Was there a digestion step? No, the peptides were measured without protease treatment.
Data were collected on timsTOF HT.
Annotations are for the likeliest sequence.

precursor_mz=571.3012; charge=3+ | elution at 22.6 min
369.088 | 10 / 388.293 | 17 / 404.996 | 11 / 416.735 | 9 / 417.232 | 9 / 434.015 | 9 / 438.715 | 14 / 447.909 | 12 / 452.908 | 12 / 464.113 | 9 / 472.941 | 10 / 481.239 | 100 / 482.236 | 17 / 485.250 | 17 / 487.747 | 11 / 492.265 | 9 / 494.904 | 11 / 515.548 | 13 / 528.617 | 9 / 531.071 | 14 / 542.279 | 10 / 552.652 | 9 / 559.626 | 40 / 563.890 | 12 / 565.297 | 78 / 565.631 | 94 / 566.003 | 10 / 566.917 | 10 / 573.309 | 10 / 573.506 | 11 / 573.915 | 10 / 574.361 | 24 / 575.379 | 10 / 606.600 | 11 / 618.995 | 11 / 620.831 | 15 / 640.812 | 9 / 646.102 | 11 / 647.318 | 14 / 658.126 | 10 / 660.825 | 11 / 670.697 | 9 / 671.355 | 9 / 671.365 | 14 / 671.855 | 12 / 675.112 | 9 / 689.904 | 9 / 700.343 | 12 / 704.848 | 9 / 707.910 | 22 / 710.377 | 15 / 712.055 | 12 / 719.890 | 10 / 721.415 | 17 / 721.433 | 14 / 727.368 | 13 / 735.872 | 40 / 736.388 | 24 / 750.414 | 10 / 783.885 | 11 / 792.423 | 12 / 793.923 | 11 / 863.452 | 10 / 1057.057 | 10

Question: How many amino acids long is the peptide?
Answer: It contains 14 residues.

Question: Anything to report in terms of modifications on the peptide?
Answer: Modifications to report: none.

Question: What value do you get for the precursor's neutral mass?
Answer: M = (m/z − 1.00728) × 3 = 1710.882 Da.

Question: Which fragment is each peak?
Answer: 388.293 y3+, 416.735 y7-H2O++, 417.232 y7-NH3++, 447.909 y11+++, 528.617 y13+++, 565.297 parent-H2O+++, 565.631 parent-NH3+++, 574.361 y5+, 620.831 y10++, 671.355 y11++, 671.855 y11++ 13C, 721.415 y6+, 727.368 y12-NH3++, 735.872 y12++, 792.423 y13++

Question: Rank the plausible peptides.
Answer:
1) QLETDKFEFGEKLK, 0.99